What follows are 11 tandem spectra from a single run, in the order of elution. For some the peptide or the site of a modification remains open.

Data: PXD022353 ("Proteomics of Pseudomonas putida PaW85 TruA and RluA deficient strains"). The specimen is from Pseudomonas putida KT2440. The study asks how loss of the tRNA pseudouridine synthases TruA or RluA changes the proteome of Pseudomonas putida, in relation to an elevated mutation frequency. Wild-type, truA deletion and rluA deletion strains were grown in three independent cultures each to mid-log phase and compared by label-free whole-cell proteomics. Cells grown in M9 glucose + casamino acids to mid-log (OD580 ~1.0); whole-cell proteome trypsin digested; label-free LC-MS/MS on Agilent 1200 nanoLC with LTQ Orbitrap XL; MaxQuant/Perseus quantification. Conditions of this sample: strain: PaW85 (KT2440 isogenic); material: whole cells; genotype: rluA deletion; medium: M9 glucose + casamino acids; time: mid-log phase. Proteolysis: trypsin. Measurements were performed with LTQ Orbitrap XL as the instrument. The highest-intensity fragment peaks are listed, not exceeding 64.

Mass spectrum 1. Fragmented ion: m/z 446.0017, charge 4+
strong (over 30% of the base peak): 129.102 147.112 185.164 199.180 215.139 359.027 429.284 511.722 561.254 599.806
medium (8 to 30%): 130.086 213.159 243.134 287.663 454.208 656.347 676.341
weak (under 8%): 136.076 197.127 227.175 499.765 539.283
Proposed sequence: LIELIAEHHASHPGKK with an M+1 precursor
Certainty: 90%
Could also be: none
Backbone bonds with an ion: 6 of 15; Protein: Uncharacterized protein (PP_1961, Q88LH1)
Interpreted peaks: a(2) at 199.180, y(1)-H2O at 129.102, y(11) 2+ at 599.806, y(1) at 147.112, y(4) at 429.284, y(12) 2+ at 656.347, y(1)-NH3 at 130.086, b(2) at 227.175, y(9) 2+ at 499.765

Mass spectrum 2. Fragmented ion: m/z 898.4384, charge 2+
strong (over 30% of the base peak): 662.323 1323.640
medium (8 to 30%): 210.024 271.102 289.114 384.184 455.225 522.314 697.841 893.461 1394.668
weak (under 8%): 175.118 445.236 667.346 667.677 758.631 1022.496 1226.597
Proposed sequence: SGGSIAPGFEGGQ(+0.98)QPLHR
Certainty: 45%
Could also be: SGGSIAPGFEGGQQ(+0.98)PLHR, 40%
Positional isomers that this scan does not fully resolve.
Protein: Large ribosomal subunit protein uL15 (rplO, Q88QL6)
Interpreted peaks (first sequence): y(12) at 1323.640, y(12) 2+ at 662.323, y(13) 2+ at 697.841, b(6)-H2O at 455.225, y(13) at 1394.668, b(5)-H2O at 384.184, y(8) at 893.461, y(4) at 522.314, b(4)-H2O at 271.102, b(4) at 289.114, y(9) at 1022.496, y(1) at 175.118, y(11) at 1226.597

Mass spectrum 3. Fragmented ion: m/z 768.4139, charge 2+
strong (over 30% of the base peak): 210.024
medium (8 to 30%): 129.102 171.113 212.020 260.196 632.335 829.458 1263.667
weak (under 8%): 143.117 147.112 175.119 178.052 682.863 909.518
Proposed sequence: GLTPEQGQHVLDLK with an M+1 precursor
Certainty: 90%
Could also be: none
Backbone bonds with an ion: 5 of 13; Protein: Peptidoglycan D,D-transpeptidase FtsI (ftsI, Q88N82)
Interpreted peaks: y(11) 2+ at 632.335, y(2) at 260.196, y(11) at 1263.667, b(2) at 171.113, y(1)-H2O at 129.102, a(2) at 143.117, y(1) at 147.112, y(8) at 909.518, y(12) 2+ at 682.863

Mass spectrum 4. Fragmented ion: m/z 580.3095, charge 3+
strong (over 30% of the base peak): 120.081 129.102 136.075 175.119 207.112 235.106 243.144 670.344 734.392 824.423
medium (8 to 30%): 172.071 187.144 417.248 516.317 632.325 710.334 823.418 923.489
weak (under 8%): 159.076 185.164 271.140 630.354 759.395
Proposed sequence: GGGVPPTSALEQQVLER with an M+1 precursor
Certainty: 90%
Could also be: none
Backbone bonds with an ion: 5 of 16; Protein: Chaperone SurA (surA, Q88QT4)
Interpreted peaks: y(13) 2+ at 734.392, a(4) at 243.144, y(1) at 175.119, y(3) at 417.248, b(3) at 172.071, y(4) at 516.317, b(4) at 271.140

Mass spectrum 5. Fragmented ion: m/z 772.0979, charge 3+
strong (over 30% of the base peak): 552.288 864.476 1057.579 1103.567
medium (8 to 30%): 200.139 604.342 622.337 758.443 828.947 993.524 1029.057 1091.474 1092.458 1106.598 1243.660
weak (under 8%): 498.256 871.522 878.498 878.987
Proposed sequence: AKGTSLVSVAGVHIEPLGVYSTK with an M+1 precursor
Certainty: 90%
Could also be: none
Backbone bonds with an ion: 9 of 22; Protein: Methionine ABC transporter, periplasmic binding protein (metQ, Q88RL7)
Interpreted peaks: y(21) 2+ at 1057.579, y(8) at 864.476, y(9) at 993.524, b(2) at 200.139, b(13) 2+ at 604.342, y(10) at 1106.598, y(11) 2+ at 622.337, y(16) 2+ at 828.947, y(11) at 1243.660, y(20) 2+ at 1029.057, y(4) at 498.256, y(17) 2+ at 878.498

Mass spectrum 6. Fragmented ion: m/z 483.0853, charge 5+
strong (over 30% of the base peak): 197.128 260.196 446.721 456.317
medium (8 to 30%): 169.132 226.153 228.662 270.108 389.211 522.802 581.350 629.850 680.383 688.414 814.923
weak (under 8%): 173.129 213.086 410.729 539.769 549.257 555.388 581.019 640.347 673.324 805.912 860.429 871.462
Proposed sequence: KKYVHIGFAVDTPDGLLVPVIK with an M+2 precursor
Certainty: 90%
Could also be: none
Backbone bonds with an ion: 7 of 21; Protein: Acetyltransferase component of pyruvate dehydrogenase complex (aceF, Q88QZ6)
Interpreted peaks: y(4) at 456.317, int(VP) at 197.128, y(2) at 260.196, b(9) 2+ at 522.802, y(4) 2+ at 228.662, b(15) 2+ at 814.923, int(PDG) at 270.108, int(VP-CO) at 169.132, b(11) 2+ at 629.850, b(16) 2+ at 871.462, int(PD) at 213.086, b(15)-H2O 2+ at 805.912, y(5) at 555.388

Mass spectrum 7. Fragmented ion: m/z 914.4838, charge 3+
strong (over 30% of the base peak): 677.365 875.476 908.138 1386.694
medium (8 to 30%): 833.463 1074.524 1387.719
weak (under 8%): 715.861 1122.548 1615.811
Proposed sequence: DRLIRPGMSVIDLGAAPGGWSQVTSR with an M+2 precursor
Certainty: 30%
Could also be: DRIIRPGMSVIDLGAAPGGWSQVTSR with an M+2 precursor, 30%
Leucine and isoleucine cannot be told apart here.
Interpreted peaks (first sequence): y(6) at 677.365, y(25) 3+ at 875.476, y(14) at 1386.694, precursor-NH3 3+ at 908.138, y(10) at 1074.524, b(16) 2+ at 833.463

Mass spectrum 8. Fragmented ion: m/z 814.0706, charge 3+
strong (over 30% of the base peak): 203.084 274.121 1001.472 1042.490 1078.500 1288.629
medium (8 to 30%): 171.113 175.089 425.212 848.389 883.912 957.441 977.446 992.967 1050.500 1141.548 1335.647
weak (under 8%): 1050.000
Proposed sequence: GLIGGGAFASAAMGHVGFQAVDYSR with an M+1 precursor
Certainty: 90%
Could also be: none
Backbone bonds with an ion: 11 of 24; Protein: Mannosyltransferase (PP_1780, Q88LZ6)
Interpreted peaks: y(22) 2+ at 1078.500, int(AM) at 203.084, int(AAM) at 274.121, y(9) at 1042.490, int(AM-CO) at 175.089, y(17) 2+ at 883.912, y(19) 2+ at 992.967, y(3) at 425.212, y(12) at 1335.647, y(18) 2+ at 957.441, y(10) at 1141.548, b(2) at 171.113, y(21) 2+ isotope at 1050.500, y(16) 2+ at 848.389, y(21) 2+ at 1050.000

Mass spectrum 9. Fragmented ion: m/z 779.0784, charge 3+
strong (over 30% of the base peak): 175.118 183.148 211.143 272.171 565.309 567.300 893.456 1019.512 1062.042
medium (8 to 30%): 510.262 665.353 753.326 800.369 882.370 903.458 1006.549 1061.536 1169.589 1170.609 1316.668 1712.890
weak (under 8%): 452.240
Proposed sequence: LPPAGGQPANLFYLLDNAAHPR with an M+3 precursor
Certainty: 85%
Could also be: none
Backbone bonds with an ion: 9 of 21; Protein: Sulfite reductase, flavoprotein component (PP_0860, Q88PJ0)
Interpreted peaks: y(20) 2+ isotope at 1062.042, y(2) at 272.171, y(1) at 175.118, a(2) at 183.148, b(2) at 211.143, y(8) at 893.456, y(10) at 1169.589, y(11) at 1316.668, y(9) at 1006.549, y(20) 2+ at 1061.536, b(10) at 903.458, y(6) at 665.353

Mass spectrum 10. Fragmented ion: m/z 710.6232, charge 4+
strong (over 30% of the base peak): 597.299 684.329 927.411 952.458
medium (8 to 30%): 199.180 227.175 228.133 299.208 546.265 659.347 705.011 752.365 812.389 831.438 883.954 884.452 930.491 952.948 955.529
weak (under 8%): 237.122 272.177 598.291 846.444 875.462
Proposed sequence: VAGVLDEFIQPFKTGPLVDQSGTYTR with an M+1 precursor
Certainty: 90%
Could also be: none
Backbone bonds with an ion: 6 of 25; Protein: Cytochrome C (PP_1659, Q88MB5)
Interpreted peaks: y(6) at 684.329, y(5) at 597.299, y(8) at 927.411, y(16) 2+ isotope at 884.452, b(3) at 228.133, y(7) at 812.389, y(16) 2+ at 883.954

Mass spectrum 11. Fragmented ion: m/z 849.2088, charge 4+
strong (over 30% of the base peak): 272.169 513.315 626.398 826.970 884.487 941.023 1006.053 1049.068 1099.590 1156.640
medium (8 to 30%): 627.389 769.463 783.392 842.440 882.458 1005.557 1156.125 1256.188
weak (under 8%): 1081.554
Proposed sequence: AAIGAAEAQVAQLTSEIDDSSLRAPINGIIQLR with an M+2 precursor
Certainty: 90%
Could also be: none
Backbone bonds with an ion: 10 of 32; Protein: Translation-related protein (yhiI, Q88CH5)
Interpreted peaks: y(16) 2+ at 884.487, y(20) 2+ at 1099.590, y(19) 2+ at 1049.068, y(17) 2+ at 941.023, y(14) 3+ at 513.315, y(15) 2+ at 826.970, y(18) 2+ isotope at 1006.053, y(21) 2+ at 1156.125, y(14) 2+ at 769.463, y(18) 2+ at 1005.557, b(10) at 882.458, b(9) at 783.392, b(12) at 1081.554